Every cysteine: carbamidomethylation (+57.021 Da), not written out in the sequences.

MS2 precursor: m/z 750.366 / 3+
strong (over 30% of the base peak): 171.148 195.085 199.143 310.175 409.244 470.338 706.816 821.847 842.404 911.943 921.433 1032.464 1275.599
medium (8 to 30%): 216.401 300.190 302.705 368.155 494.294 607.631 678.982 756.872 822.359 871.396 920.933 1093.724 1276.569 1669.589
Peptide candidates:
- VVTEHGWFAARPSGTEDVYK | good
Mods: none | Molecular formula: C102H149N27O31 | Protein match: Phosphoglucomutase (pgm, A0A0K2GD12) | Protein's organism: Nitrospira moscoviensis | Measured neutral mass: 2248.076 Da
Ions assigned: 310.175 (y2); 409.244 (y3); 842.404 (y15^2); 199.143 (b2); 300.190 (b3); 920.933 (b17^2); 171.148 (a2); 368.155 (int(TEH)); 921.433 (b17^2 iso1)

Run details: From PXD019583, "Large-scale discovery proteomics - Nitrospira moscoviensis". Taxon: Nitrospira moscoviensis. Sample details: run type: fraction series; strain: M-1; genome: NZ_CP011801.1; material: cells; medium: NOB mineral salts medium with nitrite; setting: membrane bioreactor, steady state; extract: soluble protein fraction, high pH reversed-phase fractionated; fraction: high pH fraction 6. Peptides were produced with trypsin as the protease. Source instrument: Q Exactive.